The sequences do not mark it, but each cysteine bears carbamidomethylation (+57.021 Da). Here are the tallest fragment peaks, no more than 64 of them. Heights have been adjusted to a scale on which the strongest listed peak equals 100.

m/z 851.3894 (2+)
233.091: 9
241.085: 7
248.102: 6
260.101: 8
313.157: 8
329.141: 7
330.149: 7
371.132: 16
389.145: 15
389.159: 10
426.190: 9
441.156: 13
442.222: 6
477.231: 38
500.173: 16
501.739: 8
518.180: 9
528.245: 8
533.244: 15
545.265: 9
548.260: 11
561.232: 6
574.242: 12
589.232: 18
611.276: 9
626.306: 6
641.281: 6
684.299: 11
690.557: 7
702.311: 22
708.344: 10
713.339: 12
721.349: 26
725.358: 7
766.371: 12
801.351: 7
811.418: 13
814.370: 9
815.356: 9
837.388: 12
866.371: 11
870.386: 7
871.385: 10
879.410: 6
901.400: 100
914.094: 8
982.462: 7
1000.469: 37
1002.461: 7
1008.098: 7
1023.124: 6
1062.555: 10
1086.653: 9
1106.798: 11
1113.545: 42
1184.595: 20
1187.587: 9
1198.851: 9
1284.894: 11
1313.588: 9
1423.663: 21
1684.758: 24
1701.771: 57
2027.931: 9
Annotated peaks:
477.231  y4
548.260  y5 +A
814.370  y7 +EH
901.400  y8 +S
1000.469  y9 +V
1113.545  y10 +L
1184.595  y11 +A
721.349  y13²⁺ +QE
389.145  b3 +EMQ
589.232  b5 +EA
702.311  b6 +L
982.462  y9-H2O
1423.663  y13-H2O
371.132  b3-H2O
500.173  b4-H2O
684.299  b6-H2O
871.385  b8-NH3
561.232  a5
1701.771  prec
Top candidate: EMQEALVSEHASQDK
Conf.: near certain
PTMs: none
Molecular formula: C69H112N20O28S
Monoisotopic mass: 1700.7676 Da
Precursor error: -1.9 ppm
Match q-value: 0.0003
Protein: Outer dynein arm-docking complex subunit 1 (Odad1, Q3UX62)
Species: Mus musculus
Precursor neutral mass: 1700.764 Da

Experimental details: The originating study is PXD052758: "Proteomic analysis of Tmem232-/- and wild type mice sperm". Species of origin: Mus musculus. The sample: material: sperm from caudal epididymis; time: 8 weeks old; multiplexed genotypes: Tmem232 knockout and wild type. Proteolysis was carried out with trypsin. Analysis was carried out on timsTOF Pro. Peaks come from MaxQuant's processed lists, in which most multiply charged fragments are given as 1+.